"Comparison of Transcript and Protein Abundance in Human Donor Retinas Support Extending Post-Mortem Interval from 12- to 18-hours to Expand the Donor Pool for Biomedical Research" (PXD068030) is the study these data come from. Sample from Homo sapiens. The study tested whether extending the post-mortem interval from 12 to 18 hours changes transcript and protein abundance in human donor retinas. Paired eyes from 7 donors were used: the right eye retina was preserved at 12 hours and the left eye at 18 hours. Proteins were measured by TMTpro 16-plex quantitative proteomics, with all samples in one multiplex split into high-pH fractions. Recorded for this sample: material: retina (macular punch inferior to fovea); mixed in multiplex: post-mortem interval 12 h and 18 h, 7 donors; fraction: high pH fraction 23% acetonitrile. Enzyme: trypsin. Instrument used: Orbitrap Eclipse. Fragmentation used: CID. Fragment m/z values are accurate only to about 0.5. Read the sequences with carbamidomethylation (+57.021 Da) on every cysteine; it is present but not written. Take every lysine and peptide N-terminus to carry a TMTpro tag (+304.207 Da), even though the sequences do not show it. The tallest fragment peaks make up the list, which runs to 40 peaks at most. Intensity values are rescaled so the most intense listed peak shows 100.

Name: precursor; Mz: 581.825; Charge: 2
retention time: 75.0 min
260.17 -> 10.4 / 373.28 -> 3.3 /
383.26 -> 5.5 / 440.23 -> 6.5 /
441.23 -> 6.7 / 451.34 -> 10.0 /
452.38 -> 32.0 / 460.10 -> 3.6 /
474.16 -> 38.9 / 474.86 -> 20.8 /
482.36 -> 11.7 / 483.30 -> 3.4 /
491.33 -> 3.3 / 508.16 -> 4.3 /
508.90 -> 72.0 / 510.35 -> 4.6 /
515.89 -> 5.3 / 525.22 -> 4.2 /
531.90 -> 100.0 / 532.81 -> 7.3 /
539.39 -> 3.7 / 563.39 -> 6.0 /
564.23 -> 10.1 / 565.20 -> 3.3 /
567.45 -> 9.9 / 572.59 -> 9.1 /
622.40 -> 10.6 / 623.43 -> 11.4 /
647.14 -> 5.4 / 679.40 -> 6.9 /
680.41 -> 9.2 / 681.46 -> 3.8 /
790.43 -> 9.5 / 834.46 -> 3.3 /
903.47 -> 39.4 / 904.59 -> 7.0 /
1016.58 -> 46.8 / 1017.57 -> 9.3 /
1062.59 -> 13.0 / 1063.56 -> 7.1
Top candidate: DPSWIIQ
Match probability: 75%
Close rivals: none
Precursor neutral mass: 1161.635 Da
Fragment matches: b6 = 1016.58 | b5 = 903.47 | y2 = 260.17 | b4 = 790.43 | b6 isotope = 1017.57 | p-H2O++ = 572.59 | b5 isotope = 904.59 | y3 = 373.28